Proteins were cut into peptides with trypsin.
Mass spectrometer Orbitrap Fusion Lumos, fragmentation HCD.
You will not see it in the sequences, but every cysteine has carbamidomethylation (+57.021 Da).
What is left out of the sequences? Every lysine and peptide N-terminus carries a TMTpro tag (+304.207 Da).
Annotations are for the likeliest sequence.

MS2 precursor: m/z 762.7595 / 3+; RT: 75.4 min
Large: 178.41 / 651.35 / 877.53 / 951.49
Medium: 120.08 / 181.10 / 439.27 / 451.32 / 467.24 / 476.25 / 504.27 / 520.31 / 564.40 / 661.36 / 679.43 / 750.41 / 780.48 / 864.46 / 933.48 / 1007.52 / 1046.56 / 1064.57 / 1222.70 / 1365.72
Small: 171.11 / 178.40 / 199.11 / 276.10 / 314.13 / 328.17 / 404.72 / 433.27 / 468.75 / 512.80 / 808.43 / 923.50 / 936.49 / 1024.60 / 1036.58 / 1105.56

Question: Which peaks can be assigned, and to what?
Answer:
* 451.32 = y1
* 564.40 = y2
* 679.43 = y3
* 780.48 = y4
* 877.53 = y5
* 439.27 = y5(2+)
* 1024.60 = y6
* 512.80 = y6(2+)
* 1222.70 = y8
* 433.27 = b1
* 520.31 = b2
* 651.35 = b3
* 750.41 = b4
* 864.46 = b5
* 951.49 = b6
* 1064.57 = b7
* 933.48 = b6-18
* 1046.56 = b7-18
* 923.50 = a6
* 1036.58 = a7
* 171.11 = internal PT-28
* 181.10 = internal PT-18
* 199.11 = internal PT
* 314.13 = internal PTD
* 120.08 = F immonium

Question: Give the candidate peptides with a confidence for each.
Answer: QSMVNSLPTFPTDIK 99%

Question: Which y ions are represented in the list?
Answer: y1, y2, y3, y4, y5, y6 and y8.

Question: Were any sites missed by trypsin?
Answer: No missed sites.

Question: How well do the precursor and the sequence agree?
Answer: The error is -0.9 ppm relative to the theoretical m/z of 762.7602.

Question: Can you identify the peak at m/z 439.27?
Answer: The m/z 439.27 peak is y5(2+), meaning the last 5 residues (PTDIK), charge 2+.